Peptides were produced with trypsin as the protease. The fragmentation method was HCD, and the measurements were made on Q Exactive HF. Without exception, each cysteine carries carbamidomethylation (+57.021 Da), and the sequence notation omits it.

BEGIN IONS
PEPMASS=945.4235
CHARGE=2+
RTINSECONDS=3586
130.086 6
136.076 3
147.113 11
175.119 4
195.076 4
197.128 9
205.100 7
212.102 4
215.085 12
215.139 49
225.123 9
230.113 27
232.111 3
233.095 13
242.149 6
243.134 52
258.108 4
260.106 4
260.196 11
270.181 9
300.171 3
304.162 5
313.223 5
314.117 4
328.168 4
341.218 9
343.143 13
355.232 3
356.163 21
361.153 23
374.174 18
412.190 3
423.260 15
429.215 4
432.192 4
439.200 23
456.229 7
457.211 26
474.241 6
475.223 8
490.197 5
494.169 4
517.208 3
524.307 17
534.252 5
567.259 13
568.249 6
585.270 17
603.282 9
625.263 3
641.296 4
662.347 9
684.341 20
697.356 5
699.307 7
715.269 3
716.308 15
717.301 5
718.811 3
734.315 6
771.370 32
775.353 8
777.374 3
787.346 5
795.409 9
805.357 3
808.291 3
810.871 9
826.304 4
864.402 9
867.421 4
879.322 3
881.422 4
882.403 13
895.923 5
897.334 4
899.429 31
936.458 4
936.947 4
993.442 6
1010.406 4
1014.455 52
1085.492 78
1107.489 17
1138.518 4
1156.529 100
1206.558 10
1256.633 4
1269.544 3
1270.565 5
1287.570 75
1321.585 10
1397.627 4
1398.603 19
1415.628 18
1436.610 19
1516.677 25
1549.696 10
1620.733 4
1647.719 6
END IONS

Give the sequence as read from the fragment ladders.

Converting the precursor at m/z 945.4235 (2+) to neutral mass gives 1888.832 Da.

Reading from the C-terminal end, the y series starts at water plus a proton (19.018):
y1 147.113: +128.095 = K
y2 260.196: +113.083 = L/I
y3 423.260: +163.064 = Y
y4 524.307: +101.047 = T
y5 684.341: +160.034 = C(+57.02)
y6 771.370: +87.029 = S
y7 899.429: +128.059 = Q
y8 1014.455: +115.026 = D
y9 1085.492: +71.037 = A
y10 1156.529: +71.037 = A
y11 1287.570: +131.041 = M
y12 1415.628: +128.058 = Q
y13 1516.677: +101.049 = T
y14 1647.719: +131.042 = M
Difference between MH+ and the last y ion: 242.12 = a gap that may be E + L/I, or K + N, or N + Q (this step gives no order)

b ions in order from the N-terminus, measured from a proton (1.007):
b2 243.134: +242.127 = a gap that may be E + L/I, or K + N (this step gives no order)
b3 374.174: +131.040 = M
b4 475.223: +101.049 = T
b5 603.282: +128.059 = Q
b6 734.315: +131.033 = M
b7 805.357: +71.042 = A

From these steps alone: <gap 242.127>MTQMAADQSCTYLK. Mass does not tell L from I, so L stands for either.

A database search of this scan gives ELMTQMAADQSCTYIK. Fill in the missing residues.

EL accounts for the 242.127 gap (calc. 242.127).
Total: 1888.837 Da calculated, 1888.832 Da from the precursor.

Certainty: 99%
Annotation: 147.113: y1, 260.196: y2, 423.260: y3, 524.307: y4, 684.341: y5, 771.370: y6, 899.429: y7, 1014.455: y8, 1085.492: y9, 1156.529: y10, 1287.570: y11, 1415.628: y12, 1516.677: y13, 1647.719: y14, 243.134: b2, 374.174: b3, 475.223: b4, 603.282: b5, 734.315: b6, 805.357: b7, 130.086: y1-NH3, 881.422: y7-H2O, 882.403: y7-NH3, 1138.518: y10-H2O, 1397.627: y12-H2O, 1398.603: y12-NH3, 699.307: y12-H2O++, 225.123: b2-H2O, 356.163: b3-H2O, 457.211: b4-H2O, 585.270: b5-H2O, 716.308: b6-H2O, 717.301: b6-NH3, 787.346: b7-H2O, 215.139: a2, 205.100: int MT-CO, 212.102: int TQ-H2O, 215.085: int MT-H2O, 230.113: int TQ, 232.111: int QM-CO, 233.095: int MT, 258.108: int AAD, 260.106: int QM, 343.143: int MTQ-H2O, 361.153: int MTQ, 432.192: int TQMA, 474.241: int LMTQ, 136.076: Imm-Y